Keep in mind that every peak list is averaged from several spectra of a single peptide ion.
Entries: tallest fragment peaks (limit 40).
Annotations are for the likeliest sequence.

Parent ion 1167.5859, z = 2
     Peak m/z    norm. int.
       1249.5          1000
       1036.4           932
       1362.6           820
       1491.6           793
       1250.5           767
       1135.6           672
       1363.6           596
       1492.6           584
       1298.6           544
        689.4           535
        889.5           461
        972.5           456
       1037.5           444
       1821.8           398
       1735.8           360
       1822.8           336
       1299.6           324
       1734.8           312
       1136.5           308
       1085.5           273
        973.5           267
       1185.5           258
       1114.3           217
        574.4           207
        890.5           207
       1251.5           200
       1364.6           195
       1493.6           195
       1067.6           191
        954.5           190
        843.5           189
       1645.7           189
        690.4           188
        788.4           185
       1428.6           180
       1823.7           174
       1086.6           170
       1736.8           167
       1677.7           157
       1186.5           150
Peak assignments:
574.4 y5
689.4 y6 +D
788.4 y7 +V
889.5 y8 +T
1036.4 y9 +M[Oxidation]
1135.6 y10 +V
1249.5 y11 +N
1362.6 y12 +L
1491.6 y13 +E
1677.7 y14 +W
1734.8 y15 +G
1821.8 y16 +S
843.5 b8
972.5 b9 +E
1085.5 b10 +L
1298.6 b12 +NV
1645.7 b15 +M[Oxidation]TV
954.5 b9-H2O
1067.6 b10-H2O
1428.6 b13-NH3
690.4 y6 isotope
890.5 y8 isotope
973.5 b9 isotope
1037.5 y9 isotope
1086.6 b10 isotope
1136.5 y10 isotope
1250.5 y11 isotope
1299.6 b12 isotope
1363.6 y12 isotope
1492.6 y13 isotope
1735.8 y15 isotope
1822.8 y16 isotope
Interpretation: LASQLSGWELNVM[Oxidation]TVDDLQAK, probability 0.99
Elemental formula: C101H164N26O35S | Calculated mass: 2333.1573 Da | Share of listed intensity explained: 89% | Protein match: Transcription termination/antitermination protein NusA (nusA, P0AFF6) | Residues: 327-347 | Organism: Escherichia coli | Residues the ladder does not order: L1-L5, D17-K21

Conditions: The biological source of the sample is Escherichia coli. For these spectra the fragmentation method was CID. Fragment masses are of low resolution, good to about 0.5 m/z.